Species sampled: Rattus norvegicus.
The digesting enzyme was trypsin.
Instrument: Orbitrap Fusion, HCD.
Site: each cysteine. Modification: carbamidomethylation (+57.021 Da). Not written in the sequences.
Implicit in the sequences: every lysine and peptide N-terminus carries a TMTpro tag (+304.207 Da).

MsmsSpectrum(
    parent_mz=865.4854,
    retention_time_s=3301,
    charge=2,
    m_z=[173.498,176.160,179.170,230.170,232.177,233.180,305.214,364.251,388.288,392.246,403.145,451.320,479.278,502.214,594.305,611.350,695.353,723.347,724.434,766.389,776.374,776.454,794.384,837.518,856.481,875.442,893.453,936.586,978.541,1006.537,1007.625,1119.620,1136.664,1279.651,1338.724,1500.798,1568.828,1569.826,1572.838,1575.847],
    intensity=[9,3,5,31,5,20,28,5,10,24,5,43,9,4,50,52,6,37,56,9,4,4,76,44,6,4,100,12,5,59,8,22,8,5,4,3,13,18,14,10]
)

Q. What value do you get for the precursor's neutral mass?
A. 1728.956 Da, from (m/z − 1.00728) × 2.

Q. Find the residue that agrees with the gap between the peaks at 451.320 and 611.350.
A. gap=160.030; residue=cysteine (C) with carbamidomethylation; residue mass=160.031

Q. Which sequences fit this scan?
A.
  SSDEAVILCK (prob. 0.99)

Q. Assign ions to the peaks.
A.
mz,ion
305.214,tag ion
364.251,a1
392.246,b1
403.145,int(SDEA)
451.320,y1
479.278,b2
594.305,b3
611.350,y2
695.353,a4
723.347,b4
724.434,y3
766.389,a5
776.374,b5-H2O
794.384,b5
837.518,y4
856.481,parent-H2O++
875.442,b6-H2O
893.453,b6
936.586,y5
978.541,a7
1006.537,b7
1007.625,y6
1119.620,b8
1136.664,y7
1279.651,b9
1338.724,y9